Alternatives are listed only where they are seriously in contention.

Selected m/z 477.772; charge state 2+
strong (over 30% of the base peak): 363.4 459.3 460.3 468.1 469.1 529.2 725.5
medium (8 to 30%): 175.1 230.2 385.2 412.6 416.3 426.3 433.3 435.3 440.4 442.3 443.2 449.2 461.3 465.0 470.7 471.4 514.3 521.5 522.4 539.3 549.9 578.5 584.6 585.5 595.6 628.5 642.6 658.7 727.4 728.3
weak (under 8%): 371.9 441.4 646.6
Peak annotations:
175.1	y1
230.2	b2
363.4	y6(2+)
416.3	y3
426.3	b4
469.1	precursor-18(2+)
529.2	y4
539.3	b5
628.5	y5
725.5	y6
Proposed peptide: DNPVIQLR (prob. 0.99)
Calculated mass: 953.5294 Da | Explained intensity: 43% | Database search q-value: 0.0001 | Residues the ladder does not order: D1-N2, Q6-L7

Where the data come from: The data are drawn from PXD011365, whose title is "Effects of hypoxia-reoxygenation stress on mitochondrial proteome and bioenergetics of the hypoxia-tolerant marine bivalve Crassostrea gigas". The biological source of the sample is Magallana gigas. Experimental condition: material: gill mitochondria; extract: phosphoprotein-enriched mitochondrial proteins. The protein sample was treated with trypsin for digestion. Fragment m/z values are accurate only to about 0.5.